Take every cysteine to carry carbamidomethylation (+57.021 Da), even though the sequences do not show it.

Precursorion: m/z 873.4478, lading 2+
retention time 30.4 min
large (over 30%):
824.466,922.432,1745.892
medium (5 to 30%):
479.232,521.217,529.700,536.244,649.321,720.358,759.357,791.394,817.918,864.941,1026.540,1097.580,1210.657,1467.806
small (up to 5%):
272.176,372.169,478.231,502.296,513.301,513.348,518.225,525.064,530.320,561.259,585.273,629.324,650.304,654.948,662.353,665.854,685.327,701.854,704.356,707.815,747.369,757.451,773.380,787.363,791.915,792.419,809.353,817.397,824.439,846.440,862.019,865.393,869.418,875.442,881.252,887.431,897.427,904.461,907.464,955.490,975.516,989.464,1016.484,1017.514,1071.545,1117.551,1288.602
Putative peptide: YDKEIAAMPPQVEVR, 99%
Elemental formula: C77H124N20O24S
Precursor mass error: -0.4 ppm
Intensity explained: 71%
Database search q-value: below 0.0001
Protein match: Parvulin-like PPIase (BruAb1_1919, Q57AV6)
Protein's organism: Brucella abortus
Stretches of unproven order: K3-E4, P9-Q11, V12-R15
Labelled peaks: 502.296 [y4], 518.225 [b4-H2O], 536.244 [b4], 649.321 [b5], 720.358 [b6], 773.380 [b7-H2O], 791.394 [b7], 791.915 [y14++], 792.419 [y14++ isotope], 824.466 [y7], 864.941 [parent-NH3++], 922.432 [b8], 955.490 [y8], 1026.540 [y9], 1097.580 [y10], 1210.657 [y11], 1467.806 [y13], 1745.892 [parent]

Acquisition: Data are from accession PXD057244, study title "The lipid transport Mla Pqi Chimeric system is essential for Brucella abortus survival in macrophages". Source species: Brucella abortus. Recorded for this sample: material: cell lysate; extract: Strep-tag affinity pull-down of MpcA (MagStrep XT beads). Proteolytic enzyme: trypsin. Note that the instrument was timsTOF Pro.